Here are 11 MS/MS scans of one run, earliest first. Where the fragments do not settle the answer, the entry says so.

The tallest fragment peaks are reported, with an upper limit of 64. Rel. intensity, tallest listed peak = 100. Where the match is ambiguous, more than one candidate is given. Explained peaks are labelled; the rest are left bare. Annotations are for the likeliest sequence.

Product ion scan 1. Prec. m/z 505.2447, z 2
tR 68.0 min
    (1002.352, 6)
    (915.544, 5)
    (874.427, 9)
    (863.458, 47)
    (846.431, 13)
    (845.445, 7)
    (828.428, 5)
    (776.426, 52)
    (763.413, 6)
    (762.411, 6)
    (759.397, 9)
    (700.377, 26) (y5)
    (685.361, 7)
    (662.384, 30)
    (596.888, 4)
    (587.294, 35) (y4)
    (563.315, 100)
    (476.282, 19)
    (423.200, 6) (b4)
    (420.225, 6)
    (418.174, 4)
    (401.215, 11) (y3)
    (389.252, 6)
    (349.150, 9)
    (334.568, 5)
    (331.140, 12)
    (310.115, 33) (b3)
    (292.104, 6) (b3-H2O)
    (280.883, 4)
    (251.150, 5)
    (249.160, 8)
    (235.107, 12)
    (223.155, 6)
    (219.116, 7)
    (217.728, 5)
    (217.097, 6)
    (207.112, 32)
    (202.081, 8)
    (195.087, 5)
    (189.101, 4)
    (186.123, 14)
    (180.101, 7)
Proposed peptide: DGHIWPER
Confidence: 90%
Next best: none
Measured neutral mass: 1008.475 Da
Probably mixed in: FSNVSSLTR [z=2] - b2 235.107; b3 349.150; y3 389.252; y4 476.282; y5 563.315; y6 662.384; y7 776.426; y8 863.458

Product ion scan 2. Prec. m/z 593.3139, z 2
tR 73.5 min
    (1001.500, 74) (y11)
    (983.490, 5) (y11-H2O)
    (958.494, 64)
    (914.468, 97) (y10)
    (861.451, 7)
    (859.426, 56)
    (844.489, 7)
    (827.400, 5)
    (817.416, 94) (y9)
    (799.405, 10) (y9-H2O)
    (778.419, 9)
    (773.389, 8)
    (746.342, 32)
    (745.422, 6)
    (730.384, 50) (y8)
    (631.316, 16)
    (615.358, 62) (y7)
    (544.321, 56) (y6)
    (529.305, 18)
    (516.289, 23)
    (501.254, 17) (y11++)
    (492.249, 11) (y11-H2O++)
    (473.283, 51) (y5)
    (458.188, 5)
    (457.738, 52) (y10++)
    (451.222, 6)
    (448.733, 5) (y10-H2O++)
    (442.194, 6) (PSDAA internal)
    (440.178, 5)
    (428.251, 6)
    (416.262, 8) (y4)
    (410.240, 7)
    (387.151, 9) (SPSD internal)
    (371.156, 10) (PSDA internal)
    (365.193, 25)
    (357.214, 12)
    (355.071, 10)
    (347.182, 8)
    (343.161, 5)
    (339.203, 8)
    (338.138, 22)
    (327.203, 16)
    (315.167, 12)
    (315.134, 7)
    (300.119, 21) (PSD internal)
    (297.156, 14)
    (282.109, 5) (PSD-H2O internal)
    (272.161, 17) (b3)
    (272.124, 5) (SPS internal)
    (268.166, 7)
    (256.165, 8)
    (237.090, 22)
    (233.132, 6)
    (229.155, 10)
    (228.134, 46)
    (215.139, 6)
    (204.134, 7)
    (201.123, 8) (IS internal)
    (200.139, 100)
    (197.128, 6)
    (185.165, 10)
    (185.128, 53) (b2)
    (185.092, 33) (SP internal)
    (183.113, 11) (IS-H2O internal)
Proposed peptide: AISPSDAAGGLAR
Confidence: 99%
Next best: none
Measured neutral mass: 1184.613 Da
Probably mixed in: NIVIDDNQVR [z=2] - b2 228.134; b3 327.203; y4 516.289; y5 631.316; y6 746.342; y7 859.426; y8 958.494

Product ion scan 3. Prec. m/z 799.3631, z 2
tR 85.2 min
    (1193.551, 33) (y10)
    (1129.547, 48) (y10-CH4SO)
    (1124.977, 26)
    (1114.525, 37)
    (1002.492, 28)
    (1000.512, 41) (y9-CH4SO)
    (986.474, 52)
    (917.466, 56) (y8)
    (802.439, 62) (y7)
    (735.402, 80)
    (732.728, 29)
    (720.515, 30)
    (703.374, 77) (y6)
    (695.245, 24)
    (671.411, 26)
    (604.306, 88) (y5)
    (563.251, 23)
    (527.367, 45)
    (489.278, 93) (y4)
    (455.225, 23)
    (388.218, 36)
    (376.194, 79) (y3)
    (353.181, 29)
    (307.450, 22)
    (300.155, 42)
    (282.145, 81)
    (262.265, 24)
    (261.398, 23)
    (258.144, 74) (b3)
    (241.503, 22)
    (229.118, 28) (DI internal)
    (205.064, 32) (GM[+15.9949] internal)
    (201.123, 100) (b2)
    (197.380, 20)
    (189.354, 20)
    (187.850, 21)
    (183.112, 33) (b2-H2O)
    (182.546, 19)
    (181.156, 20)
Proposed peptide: SIGM[+15.9949]EM[+15.9949]DVVDISNR
Confidence: 99%
Next best: none
Measured neutral mass: 1596.712 Da

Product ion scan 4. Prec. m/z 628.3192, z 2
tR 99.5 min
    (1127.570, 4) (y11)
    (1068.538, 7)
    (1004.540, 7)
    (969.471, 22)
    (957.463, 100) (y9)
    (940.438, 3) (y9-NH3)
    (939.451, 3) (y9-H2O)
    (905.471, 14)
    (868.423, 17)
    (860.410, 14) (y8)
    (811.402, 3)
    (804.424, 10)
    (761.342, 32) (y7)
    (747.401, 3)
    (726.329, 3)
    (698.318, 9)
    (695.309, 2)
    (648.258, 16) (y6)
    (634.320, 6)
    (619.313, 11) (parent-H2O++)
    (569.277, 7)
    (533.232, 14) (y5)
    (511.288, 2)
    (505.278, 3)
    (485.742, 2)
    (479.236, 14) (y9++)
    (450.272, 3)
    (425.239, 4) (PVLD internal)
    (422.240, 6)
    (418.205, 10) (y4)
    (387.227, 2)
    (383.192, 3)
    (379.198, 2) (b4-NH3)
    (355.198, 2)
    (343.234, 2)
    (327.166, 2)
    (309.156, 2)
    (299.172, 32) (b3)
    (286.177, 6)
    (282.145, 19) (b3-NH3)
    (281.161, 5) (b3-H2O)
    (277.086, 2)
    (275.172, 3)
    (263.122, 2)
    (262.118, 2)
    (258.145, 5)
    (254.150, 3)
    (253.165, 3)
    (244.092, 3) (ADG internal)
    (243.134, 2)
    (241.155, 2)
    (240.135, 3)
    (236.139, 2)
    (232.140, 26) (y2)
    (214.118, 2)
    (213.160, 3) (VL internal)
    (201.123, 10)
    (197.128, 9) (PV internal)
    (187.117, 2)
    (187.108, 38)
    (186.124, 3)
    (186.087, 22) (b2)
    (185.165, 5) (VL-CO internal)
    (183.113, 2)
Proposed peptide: QGLPVLDDADGR
Confidence: 99%
Next best: none
Measured neutral mass: 1254.624 Da
Probably mixed in: SVVTGIEM[+15.9949]FQK [z=2] - b2 187.108; y2 275.172; b3 286.177; b4 387.227; y3 422.240; y4 569.277; y5 698.318; y6 811.402; y7 868.423; y8 969.471; y9 1068.538

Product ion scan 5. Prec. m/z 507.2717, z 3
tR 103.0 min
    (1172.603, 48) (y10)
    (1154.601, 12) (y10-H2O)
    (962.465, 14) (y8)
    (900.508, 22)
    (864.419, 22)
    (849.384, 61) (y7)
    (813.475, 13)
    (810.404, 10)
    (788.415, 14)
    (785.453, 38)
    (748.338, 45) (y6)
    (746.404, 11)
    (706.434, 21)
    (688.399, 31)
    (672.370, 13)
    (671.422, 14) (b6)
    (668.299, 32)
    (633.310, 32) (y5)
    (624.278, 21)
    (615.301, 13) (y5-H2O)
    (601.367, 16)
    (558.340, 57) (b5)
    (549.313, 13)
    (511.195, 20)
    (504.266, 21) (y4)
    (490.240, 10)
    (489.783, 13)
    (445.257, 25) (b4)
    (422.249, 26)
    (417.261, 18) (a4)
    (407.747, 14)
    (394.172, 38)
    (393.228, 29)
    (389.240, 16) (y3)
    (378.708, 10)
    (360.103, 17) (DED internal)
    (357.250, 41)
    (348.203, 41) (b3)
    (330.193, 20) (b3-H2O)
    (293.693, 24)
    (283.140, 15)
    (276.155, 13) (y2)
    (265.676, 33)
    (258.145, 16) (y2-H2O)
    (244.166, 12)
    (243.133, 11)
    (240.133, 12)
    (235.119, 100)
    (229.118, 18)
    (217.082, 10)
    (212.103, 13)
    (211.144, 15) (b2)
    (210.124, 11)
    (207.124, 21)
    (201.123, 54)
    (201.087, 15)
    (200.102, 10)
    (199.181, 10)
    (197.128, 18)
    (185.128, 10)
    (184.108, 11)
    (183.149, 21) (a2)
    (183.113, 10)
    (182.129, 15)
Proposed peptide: IPHPILTDEDLEK
Confidence: 99%
Next best: none
Measured neutral mass: 1518.793 Da

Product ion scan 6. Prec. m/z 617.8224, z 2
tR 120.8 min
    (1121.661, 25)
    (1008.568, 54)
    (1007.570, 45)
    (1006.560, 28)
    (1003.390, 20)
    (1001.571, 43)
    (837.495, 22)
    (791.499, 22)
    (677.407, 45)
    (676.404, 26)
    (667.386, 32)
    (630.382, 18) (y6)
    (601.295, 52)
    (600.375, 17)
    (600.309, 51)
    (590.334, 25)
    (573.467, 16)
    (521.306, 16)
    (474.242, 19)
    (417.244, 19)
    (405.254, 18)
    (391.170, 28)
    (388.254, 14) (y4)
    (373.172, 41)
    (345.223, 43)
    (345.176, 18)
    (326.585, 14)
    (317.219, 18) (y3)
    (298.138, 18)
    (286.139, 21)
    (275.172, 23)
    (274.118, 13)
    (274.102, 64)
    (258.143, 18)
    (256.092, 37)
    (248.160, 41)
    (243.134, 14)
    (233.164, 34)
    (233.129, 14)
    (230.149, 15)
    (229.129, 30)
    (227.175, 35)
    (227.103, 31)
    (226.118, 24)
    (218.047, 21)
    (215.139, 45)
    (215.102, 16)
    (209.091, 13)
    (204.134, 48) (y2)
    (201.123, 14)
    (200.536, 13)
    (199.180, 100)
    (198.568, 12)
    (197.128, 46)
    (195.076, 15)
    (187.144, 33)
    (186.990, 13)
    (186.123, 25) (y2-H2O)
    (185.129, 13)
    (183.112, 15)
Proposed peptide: SM[+15.9949]GEALIEAIGK
Confidence: 90%
Next best: none
Measured neutral mass: 1233.630 Da

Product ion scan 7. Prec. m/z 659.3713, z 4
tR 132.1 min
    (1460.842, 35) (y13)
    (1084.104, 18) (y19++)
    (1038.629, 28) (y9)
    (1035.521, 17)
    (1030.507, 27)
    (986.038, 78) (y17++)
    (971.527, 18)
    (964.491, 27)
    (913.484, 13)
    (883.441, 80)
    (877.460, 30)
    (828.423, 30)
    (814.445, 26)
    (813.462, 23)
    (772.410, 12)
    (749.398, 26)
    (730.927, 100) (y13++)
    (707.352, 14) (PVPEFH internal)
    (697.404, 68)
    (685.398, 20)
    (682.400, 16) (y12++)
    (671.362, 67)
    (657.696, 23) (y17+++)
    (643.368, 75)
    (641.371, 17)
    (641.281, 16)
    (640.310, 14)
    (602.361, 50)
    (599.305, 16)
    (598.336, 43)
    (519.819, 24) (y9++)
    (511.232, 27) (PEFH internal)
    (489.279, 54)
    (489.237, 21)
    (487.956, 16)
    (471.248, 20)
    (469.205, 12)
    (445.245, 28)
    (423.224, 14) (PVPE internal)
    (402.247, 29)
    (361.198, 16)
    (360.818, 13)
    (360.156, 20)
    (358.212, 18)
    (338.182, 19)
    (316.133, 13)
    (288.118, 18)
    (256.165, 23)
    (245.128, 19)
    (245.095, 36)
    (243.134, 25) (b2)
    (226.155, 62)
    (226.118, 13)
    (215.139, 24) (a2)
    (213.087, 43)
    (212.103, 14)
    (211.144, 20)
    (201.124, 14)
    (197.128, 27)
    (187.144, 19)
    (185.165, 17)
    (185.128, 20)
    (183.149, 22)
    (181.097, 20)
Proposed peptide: LEPKPVPEFHPPVEPEITRPVVK
Confidence: 90%
Next best: none
Measured neutral mass: 2633.456 Da
Probably mixed in: VTHLFVPM[+15.9949]ASGAM[+15.9949]ISGIGR [z=3] - b2 201.124; b3 338.182; y4 402.247; y5 489.279; b5 598.336; y6 602.361; b6 697.404; y7 749.398; y9 877.460; y10 964.491; y11 1035.521

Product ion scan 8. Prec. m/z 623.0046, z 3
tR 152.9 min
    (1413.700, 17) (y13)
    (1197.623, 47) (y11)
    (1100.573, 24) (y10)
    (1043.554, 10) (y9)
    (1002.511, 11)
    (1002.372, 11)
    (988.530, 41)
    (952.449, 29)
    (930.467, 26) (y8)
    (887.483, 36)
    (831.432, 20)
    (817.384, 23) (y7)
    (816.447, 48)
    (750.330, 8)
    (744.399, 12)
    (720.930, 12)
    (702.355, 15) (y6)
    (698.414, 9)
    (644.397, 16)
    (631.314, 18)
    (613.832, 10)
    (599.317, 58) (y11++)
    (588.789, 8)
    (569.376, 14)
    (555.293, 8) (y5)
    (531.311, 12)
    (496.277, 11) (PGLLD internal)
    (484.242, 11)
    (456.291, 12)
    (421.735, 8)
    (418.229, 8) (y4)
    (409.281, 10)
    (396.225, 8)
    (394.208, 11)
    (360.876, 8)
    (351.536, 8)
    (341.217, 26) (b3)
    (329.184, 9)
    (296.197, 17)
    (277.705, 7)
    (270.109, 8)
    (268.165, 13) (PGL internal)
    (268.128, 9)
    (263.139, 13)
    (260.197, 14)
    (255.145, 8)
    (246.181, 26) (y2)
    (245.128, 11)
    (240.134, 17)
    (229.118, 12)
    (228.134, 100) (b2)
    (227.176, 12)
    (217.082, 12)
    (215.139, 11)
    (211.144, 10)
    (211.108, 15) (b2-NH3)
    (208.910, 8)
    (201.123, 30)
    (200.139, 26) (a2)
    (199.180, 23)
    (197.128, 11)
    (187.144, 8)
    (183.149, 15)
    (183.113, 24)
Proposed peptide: INIIDTPGLLDFHGDVK
Confidence: 99%
Next best: none
Measured neutral mass: 1865.992 Da

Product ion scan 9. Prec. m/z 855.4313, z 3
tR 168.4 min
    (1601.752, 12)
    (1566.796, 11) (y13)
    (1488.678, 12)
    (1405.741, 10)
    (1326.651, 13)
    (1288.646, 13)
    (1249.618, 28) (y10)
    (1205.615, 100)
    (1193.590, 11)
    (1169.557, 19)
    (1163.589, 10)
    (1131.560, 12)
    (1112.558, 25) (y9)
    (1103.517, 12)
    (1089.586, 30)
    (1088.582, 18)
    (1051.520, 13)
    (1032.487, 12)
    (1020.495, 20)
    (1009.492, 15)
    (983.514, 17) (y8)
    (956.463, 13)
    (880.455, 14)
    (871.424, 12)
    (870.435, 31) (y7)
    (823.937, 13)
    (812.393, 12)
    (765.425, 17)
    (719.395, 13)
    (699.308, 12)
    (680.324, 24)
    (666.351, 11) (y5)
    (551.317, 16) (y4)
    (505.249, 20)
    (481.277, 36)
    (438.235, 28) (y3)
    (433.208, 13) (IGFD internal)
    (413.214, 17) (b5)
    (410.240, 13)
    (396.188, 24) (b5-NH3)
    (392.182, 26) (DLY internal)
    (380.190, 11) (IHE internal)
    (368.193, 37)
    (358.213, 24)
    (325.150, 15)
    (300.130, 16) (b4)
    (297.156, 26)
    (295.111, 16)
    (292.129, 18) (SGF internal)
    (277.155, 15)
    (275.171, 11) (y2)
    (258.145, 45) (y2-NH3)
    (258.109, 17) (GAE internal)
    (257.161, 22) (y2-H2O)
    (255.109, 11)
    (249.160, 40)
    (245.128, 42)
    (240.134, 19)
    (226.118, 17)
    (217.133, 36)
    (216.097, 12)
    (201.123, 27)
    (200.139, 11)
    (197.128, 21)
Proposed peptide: GAGNLLGAEQSGFIHEIGFDLYQK
Confidence: 90%
Next best: none
Measured neutral mass: 2563.272 Da

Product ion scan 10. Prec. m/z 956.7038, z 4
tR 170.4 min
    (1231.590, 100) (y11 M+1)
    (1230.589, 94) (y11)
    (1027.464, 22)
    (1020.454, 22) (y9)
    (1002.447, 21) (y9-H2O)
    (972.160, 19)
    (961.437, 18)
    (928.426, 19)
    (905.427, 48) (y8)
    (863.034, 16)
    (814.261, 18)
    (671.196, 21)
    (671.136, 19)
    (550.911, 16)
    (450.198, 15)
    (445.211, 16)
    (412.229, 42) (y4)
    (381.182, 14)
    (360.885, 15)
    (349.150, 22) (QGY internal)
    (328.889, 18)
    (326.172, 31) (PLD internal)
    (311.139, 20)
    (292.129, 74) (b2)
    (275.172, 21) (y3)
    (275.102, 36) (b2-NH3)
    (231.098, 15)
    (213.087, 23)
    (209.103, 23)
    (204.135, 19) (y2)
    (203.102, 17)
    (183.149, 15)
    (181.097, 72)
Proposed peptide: YQTEQGYLYFVIDKDGNIGQNFPLDSWGYHAGK
Confidence: 60%
Next best: none
Measured neutral mass: 3822.786 Da

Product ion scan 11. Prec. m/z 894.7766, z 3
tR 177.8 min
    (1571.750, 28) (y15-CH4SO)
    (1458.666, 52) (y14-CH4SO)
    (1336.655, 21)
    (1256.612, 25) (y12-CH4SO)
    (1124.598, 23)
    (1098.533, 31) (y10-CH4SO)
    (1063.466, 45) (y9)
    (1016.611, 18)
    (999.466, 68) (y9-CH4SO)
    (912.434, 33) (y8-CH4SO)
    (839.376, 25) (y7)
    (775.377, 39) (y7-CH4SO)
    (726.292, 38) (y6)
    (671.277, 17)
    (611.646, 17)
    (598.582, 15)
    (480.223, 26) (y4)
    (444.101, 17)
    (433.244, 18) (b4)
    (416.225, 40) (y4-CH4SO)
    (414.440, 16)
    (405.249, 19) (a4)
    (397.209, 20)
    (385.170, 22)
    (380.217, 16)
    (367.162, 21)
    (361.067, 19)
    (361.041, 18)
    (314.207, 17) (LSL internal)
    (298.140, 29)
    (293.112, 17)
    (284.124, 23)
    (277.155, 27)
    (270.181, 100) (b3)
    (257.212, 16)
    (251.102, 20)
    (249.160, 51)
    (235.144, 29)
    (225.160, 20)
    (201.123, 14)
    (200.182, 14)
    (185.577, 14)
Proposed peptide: GVLYVDSLSLLDSSAVSHIMDAM[+15.9949]SR
Confidence: 90%
Next best: none
Measured neutral mass: 2681.308 Da

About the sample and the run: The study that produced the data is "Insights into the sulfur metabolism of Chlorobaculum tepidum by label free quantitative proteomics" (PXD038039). organism=Chlorobaculum tepidum TLS. Label-free proteomics of the green sulfur bacterium Chlorobaculum tepidum at different metabolic states: sulfur production (10 h), start (20 h) and end (40 h) of sulfur consumption after incubation. Whole cell lysates and purified extracellular sulfur globules were analysed. The sample: material: whole cell lysate; time: 40 hours post incubation. Proteolysis: trypsin. Frag. method: HCD.